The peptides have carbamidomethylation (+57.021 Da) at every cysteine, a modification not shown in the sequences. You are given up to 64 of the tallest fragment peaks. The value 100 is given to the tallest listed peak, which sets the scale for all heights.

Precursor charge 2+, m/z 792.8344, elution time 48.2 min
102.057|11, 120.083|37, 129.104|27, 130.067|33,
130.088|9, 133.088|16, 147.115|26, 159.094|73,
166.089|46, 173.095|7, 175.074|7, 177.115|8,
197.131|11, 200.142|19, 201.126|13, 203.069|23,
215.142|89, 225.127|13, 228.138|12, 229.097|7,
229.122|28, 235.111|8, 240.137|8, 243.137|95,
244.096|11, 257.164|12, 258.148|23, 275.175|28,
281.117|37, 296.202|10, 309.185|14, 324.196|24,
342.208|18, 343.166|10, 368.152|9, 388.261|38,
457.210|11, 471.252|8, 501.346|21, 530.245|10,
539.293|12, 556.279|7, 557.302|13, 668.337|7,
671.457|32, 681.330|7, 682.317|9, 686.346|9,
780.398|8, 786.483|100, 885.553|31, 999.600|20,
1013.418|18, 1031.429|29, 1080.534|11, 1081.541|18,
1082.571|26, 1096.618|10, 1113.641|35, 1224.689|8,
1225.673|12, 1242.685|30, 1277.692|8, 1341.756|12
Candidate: EAEKVEDDDWSDF (99%)
Modified residues: none
Calculated monoisotopic mass: 1583.6264 Da
Observed mass: 1583.654 Da
Order not fixed by the main ion series: E1-V5
Matched peaks:
159.094 → imm(W)
166.089 → y1
120.083 → imm(F)
281.117 → y2
1031.429 → b9
1013.418 → b9-18
557.302 → b5
539.293 → b5-18
102.057 → a1
686.346 → b6
368.152 → y3
173.095 → a2
668.337 → b6-18

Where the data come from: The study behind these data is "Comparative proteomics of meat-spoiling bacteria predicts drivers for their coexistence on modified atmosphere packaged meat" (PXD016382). Sample conditions: material: bacterial cells; medium: meat simulation medium; time: exponential growth phase. The digest was prepared with trypsin. Note that the data were acquired on Q Exactive HF-X with HCD fragmentation.